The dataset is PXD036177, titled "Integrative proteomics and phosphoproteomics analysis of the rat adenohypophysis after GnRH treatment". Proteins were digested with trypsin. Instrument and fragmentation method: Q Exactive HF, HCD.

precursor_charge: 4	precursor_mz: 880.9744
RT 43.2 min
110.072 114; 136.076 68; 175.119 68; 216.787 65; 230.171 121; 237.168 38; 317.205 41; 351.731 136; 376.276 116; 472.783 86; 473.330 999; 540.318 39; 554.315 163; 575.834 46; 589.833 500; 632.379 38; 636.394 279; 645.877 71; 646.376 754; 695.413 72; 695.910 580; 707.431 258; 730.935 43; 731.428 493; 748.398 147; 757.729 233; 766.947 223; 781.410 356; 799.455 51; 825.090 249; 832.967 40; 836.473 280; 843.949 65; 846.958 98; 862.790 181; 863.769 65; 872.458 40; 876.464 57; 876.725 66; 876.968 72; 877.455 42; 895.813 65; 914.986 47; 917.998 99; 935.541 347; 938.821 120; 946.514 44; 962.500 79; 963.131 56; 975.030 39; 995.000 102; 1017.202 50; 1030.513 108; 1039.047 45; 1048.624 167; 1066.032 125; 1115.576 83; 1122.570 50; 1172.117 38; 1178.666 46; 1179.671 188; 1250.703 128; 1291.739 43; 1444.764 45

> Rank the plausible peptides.
  [+229.1629]-K[+229.1629]DGGQYALVAAC[+57.0215]AAGGQGHAMIVEAYPK[+229.1629] (confidence 0.99)

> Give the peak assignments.
110.072 imm. H; 136.076 imm. Y; 230.171 whole tag; 237.168 y2^2+; 351.731 b2^2+; 376.276 y1; 472.783 b5^2+; 473.330 y2; 554.315 b6^2+; 589.833 b7^2+; 636.394 y3; 646.376 b8^2+; 695.910 b9^2+; 707.431 y4; 731.428 b10^2+; 757.729 b19^3+; 766.947 b11^2+; 781.410 b20^3+; 825.090 b21^3+; 836.473 y5; 843.949 y14^2+; 846.958 b12^2+; 862.790 b22^3+; 876.464 parent-18^4+; 876.725 parent-17^4+; 895.813 b23^3+; 914.986 y16^2+; 917.998 b14^2+; 935.541 y6; 938.821 b24^3+; 946.514 b15^2+; 962.500 b25^3+; 975.030 b16^2+; 995.000 y17^2+; 1030.513 y18^2+; 1039.047 b17^2+; 1048.624 y7; 1066.032 y19^2+; 1115.576 y20^2+; 1172.117 y21^2+; 1178.666 b7; 1179.671 y8; 1250.703 y9; 1291.739 b8

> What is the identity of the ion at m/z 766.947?
The peak at m/z 766.947 comes from b11^2+, that is, the first 11 residues (KDGGQYALVAA), charge 2+.